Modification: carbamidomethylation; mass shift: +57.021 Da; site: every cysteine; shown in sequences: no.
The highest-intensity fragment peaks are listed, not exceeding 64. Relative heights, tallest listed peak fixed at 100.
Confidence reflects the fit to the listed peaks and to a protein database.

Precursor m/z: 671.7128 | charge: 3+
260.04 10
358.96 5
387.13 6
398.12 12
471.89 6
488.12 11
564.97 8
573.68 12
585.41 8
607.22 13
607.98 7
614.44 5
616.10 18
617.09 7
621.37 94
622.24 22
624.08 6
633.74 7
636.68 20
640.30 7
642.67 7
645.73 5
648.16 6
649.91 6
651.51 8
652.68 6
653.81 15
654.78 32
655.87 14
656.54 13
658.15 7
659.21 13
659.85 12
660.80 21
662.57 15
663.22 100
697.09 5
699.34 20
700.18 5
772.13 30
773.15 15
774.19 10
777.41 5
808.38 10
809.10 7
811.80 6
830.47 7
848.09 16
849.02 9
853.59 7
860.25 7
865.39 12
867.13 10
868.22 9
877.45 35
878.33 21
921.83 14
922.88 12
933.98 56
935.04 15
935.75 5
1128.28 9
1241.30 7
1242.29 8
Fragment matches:
| m/z | ion |
|---|---|
| 260.04 | y2+ |
| 398.12 | b4+ |
| 471.89 | y9++ |
| 488.12 | y4+ |
| 564.97 | b12++ or y11-H2O++ |
| 573.68 | y11++ |
| 614.44 | y12-H2O++ |
| 621.37 | b13++ |
| 649.91 | y13-H2O++ |
| 659.21 | y13++ |
| 699.34 | b15++ |
| 772.13 | y7+ |
| 773.15 | y7+ M+1 |
| 808.38 | y16++ |
| 865.39 | y17++ |
| 877.45 | b18++ |
| 921.83 | y18++ |
| 933.98 | b19++ |
Assignment: AVLNPMAAVFGGIVGQEVIK (99%)
PTMs: none | Calculated monoisotopic mass: 2012.1129 Da | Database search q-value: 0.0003 | Measured neutral mass: 2012.117 Da | Residues the ladder does not order: A1-V2, P5-A7, A8-V9, F10-G11, G12-I13, V14-G15, E17-V18

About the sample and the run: Digestion: trypsin. Fragmentation = CID. The fragment scans are low resolution (about ±0.5 m/z).